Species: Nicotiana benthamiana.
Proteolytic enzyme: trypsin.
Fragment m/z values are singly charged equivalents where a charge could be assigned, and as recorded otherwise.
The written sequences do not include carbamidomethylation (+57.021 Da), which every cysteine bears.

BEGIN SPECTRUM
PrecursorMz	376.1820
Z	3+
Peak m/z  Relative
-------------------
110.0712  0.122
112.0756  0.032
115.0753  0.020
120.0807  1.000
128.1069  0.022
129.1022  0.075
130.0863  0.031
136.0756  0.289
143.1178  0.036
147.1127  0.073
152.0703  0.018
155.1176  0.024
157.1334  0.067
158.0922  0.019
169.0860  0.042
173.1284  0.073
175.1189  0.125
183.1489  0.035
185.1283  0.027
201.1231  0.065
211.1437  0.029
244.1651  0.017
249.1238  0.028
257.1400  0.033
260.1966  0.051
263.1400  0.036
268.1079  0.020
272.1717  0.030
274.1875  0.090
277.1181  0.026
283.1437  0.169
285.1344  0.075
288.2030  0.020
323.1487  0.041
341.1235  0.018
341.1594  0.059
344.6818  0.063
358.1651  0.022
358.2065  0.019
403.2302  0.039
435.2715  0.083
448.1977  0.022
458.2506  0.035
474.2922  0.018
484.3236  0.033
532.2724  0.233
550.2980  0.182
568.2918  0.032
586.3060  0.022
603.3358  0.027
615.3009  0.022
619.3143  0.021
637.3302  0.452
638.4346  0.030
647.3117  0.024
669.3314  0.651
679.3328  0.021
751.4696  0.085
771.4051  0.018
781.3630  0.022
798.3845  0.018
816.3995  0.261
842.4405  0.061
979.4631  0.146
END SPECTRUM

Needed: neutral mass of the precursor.
M = (m/z − 1.00728) × 3 = 1125.524 Da.

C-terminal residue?
The residue is arginine (R).

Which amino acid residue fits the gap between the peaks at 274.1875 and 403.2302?
The residue matching the gap of 129.0427 is glutamate (E), residue mass 129.0426.

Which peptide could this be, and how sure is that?
FYFHEEVR
Confidence: firm
Close rivals: -

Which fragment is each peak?
175.1189 → y1
274.1875 → y2
403.2302 → y3
532.2724 → y4
669.3314 → y5
816.3995 → y6
979.4631 → y7
158.0922 → y1-NH3
798.3845 → y6-H2O
283.1437 → a2
257.1400 → int. FH-CO
285.1344 → int. FH
448.1977 → int. YFH
110.0712 → imm. H
120.0807 → imm. F
136.0756 → imm. Y

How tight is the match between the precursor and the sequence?
-0.2 ppm, based on a calculated m/z of 376.1821.

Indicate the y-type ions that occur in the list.
y1, y2, y3, y4, y5, y6 and y7.